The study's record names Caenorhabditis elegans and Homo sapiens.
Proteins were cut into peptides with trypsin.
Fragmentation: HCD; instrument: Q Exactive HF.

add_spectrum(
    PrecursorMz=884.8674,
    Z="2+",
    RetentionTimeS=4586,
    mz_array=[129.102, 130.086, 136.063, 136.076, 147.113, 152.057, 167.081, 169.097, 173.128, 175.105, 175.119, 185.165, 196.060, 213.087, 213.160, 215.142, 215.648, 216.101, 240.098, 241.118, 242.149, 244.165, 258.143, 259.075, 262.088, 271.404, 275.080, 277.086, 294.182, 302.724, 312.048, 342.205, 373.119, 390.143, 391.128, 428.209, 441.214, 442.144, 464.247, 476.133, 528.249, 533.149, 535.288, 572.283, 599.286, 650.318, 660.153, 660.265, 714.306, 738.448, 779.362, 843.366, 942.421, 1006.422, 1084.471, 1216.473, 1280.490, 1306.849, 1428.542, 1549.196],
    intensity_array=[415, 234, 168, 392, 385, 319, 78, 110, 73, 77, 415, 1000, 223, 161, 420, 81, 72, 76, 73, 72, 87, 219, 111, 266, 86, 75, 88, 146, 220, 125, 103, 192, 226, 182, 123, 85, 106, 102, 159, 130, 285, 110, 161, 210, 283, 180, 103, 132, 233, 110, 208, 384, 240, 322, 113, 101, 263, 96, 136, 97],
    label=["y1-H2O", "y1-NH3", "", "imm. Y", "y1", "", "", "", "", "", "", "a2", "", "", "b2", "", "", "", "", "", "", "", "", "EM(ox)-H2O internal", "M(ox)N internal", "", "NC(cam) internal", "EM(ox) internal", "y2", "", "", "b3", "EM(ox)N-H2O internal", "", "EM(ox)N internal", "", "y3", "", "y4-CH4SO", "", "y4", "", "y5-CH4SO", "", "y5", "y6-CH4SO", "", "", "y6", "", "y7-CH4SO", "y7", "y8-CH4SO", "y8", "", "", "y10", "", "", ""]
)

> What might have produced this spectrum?
LVEM(ox)NC(cam)YEDASM(ox)FK (99%)

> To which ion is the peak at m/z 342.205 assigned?
The peak at m/z 342.205 belongs to b3, i.e. the first 3 residues (LVE), charge 1+.

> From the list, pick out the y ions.
y1, y2, y3, y4, y5, y6, y7, y8 and y10.

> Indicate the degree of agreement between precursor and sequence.
Expected m/z 884.8650; deviation +2.7 ppm.

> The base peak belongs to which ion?
At m/z 185.165 the ion is a2, which denotes the first 2 residues (LV), charge 1+, minus CO.